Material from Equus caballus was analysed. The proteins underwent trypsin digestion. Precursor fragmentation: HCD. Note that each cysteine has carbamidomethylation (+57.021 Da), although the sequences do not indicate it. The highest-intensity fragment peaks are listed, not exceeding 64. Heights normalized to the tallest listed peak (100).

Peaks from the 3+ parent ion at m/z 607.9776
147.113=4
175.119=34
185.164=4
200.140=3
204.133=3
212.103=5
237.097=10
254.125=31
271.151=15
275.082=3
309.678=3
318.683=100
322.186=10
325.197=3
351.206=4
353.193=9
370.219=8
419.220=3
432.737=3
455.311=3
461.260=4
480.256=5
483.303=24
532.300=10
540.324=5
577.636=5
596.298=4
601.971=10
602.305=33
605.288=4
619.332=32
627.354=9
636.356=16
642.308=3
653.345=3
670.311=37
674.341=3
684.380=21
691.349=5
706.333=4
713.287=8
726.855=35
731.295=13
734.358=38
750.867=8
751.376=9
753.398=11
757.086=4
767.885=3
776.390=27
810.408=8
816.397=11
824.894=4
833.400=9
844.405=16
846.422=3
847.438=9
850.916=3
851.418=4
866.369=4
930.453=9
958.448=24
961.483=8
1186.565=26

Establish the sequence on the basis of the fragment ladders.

Precursor neutral mass is 1820.911 Da (m/z 607.9776, charge state 3+).

y ions: C-terminus first, starting mass water plus a proton (19.018):
y1 175.119: +156.101 = R
y2 322.186: +147.067 = F
y ion 636.356: +314.170 = a gap that could be K + W
y ion 751.376: +115.020 = D
Between the last y ion and the whole peptide (MH+): 1070.54 = an unresolved gap

In the b series, reading runs from the N-terminus and begins at a proton (1.007):
b2 271.151: +270.144 = a gap that could be N + R
b3 370.219: +99.068 = V
b4 483.303: +113.084 = L/I
b5 540.324: +57.021 = G
b6 627.354: +87.030 = S
b7 684.380: +57.026 = G
b8 844.405: +160.025 = C(+57.02)
b9 958.448: +114.043 = N
b11 1186.565: +228.117 = a gap that could be D + L/I, or E + V

b 958.448 plus y 751.376 differs from the neutral mass plus two protons by 113.10 = L/I

Partial sequence: [270.144]VLGSGCNLD[314.170]FR. Each L may be isoleucine.

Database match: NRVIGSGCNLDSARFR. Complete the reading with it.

270.144 Da is NR, whose residues add up to 270.144.
314.170 Da is SAR, whose residues add up to 314.170.
Its calculated mass is 1820.906 Da, and the precursor gives 1820.911.

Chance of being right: 99%
Annotated peaks:
y5(2+): 318.683
y6-17: 734.358
y12(2+): 670.311
y13(2+): 726.855
y1: 175.119
precursor-17(3+): 602.305
y5-17: 619.332
b2-17: 254.125
y14(2+): 776.390
b11: 1186.565
b9: 958.448
b4: 483.303
b7: 684.380
b8: 844.405
y5: 636.356
b2: 271.151
precursor-18(3+): 601.971
y2: 322.186
y4-17: 532.300
y7-17: 847.438
y6: 751.376
b3-17: 353.193
b6: 627.354
a9: 930.453
y8-17: 961.483
b14(2+): 750.867
b3: 370.219
b5: 540.324
y3-17: 461.260
y7(2+): 432.737
y5-18(2+): 309.678
y14-17(2+): 767.885
a4: 455.311
int. CN: 275.082